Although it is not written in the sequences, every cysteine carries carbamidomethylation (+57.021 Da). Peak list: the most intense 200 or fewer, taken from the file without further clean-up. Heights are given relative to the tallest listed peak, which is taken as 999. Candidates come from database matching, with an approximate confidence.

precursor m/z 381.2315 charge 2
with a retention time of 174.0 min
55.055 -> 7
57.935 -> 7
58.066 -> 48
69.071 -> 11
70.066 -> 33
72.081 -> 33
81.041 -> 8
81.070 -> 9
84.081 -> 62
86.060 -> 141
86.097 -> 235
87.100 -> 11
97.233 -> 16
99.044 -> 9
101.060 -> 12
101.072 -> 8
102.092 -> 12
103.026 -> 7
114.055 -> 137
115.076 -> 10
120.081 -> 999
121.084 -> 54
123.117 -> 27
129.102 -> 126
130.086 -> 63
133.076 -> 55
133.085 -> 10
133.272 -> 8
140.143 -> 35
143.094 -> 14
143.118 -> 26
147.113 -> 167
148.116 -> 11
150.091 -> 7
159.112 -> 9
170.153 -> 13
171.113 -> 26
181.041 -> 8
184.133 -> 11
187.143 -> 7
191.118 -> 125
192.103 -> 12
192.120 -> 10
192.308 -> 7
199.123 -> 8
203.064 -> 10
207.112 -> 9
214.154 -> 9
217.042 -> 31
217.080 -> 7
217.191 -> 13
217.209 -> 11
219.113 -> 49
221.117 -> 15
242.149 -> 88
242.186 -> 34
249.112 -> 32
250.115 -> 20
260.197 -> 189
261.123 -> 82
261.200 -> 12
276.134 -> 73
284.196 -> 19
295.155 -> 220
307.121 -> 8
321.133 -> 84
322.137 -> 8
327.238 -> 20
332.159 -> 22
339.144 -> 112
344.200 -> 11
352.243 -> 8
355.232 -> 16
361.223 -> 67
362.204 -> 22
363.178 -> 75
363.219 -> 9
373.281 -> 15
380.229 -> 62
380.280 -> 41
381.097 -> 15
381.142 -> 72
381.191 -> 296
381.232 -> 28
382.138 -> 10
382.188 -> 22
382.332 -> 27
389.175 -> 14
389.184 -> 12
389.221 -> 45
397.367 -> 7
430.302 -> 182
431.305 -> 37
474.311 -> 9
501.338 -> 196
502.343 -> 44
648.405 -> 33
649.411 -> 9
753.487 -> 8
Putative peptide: (+42.01)-AFAGILK
Confidence: 98%
Calculated monoisotopic mass: 760.4483 Da | Mass error: +0.2 ppm | Share of listed intensity explained: 65% | Stretches of unproven order: none
Matched peaks: immonium K-NH3 at 84.081 | a1+ at 86.060 | immonium L/I at 86.097 | immonium L/I iso1 at 87.100 | b1+ at 114.055 | immonium F at 120.081 | immonium F iso1 at 121.084 | y1-H2O+ at 129.102 | y1-NH3+ at 130.086 | GI-CO internal at 143.118 | y1+ at 147.113 | y1+ iso1 at 148.116 | GI internal at 171.113 | FA-CO internal at 191.118 | FA-CO internal iso1 at 192.120 | FA internal at 219.113 | AGI internal at 242.149 | y2-H2O+ at 242.186 | y2+ at 260.197 | b2+ at 261.123 | y2+ iso1 at 261.200 | FAG internal at 276.134 | GIL internal at 284.196 | b3+ at 332.159 | AGIL internal at 355.232 | y3+ at 373.281 | parent++ at 381.232 | b4+ at 389.184 | FAGI internal at 389.221 | y4+ at 430.302 | y4+ iso1 at 431.305 | y5+ at 501.338 | y5+ iso1 at 502.343 | y6+ at 648.405 | y6+ iso1 at 649.411

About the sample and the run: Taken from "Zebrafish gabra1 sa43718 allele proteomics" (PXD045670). Sample organism: Danio rerio. Conditions of this sample: material: whole brain homogenate. Cleaved with trypsin. Analysis was carried out on Q Exactive.